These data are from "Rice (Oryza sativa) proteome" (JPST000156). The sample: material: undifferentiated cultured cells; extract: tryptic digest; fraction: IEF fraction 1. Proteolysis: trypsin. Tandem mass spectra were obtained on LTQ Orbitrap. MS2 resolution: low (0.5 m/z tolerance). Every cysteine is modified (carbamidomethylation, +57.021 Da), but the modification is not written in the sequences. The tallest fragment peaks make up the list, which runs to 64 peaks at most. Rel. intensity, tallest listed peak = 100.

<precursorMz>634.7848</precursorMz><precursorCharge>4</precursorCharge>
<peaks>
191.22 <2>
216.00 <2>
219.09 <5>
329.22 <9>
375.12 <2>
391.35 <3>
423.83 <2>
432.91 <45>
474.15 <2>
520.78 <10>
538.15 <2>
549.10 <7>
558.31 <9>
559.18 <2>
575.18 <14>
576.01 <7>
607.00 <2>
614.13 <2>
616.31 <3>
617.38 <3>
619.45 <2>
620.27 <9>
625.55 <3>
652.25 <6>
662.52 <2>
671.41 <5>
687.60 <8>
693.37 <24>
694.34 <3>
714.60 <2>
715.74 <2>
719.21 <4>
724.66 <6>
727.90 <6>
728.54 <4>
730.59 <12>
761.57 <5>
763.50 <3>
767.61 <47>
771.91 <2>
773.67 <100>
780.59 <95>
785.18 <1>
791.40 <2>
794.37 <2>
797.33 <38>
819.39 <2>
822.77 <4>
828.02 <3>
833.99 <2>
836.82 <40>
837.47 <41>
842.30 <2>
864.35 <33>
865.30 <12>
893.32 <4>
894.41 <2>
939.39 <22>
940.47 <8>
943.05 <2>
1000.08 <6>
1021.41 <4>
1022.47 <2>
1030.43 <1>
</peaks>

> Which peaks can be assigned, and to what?
ion	m/z
y3 +PFK	391.35
y5 +NF	652.25
y7 +PD	864.35
y7++	432.91
y15+++	620.27
y17+++ +SD	687.60
y18+++ +E	730.59
y19+++ +E	773.67
b2 +FA	219.09
b13++	780.59
b13+++	520.78
b14++ +I	836.82
b14+++	558.31
b16++ +PD	943.05
b17++ +N	1000.08
y6 or y19-H2O+++	767.61
y20+++ or b20+++	797.33
y7 M+1	865.30

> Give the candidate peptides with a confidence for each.
1. FAEESDDHDRVEEIPDNFPFK (near certain, 99%)

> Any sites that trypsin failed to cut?
Missed cleavage count: 1; located after R10.

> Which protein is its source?
Os01g0143300 protein (Os01g0143300, Q0JQR8), residues 77 to 97; it is shared, with other genes numbering 1.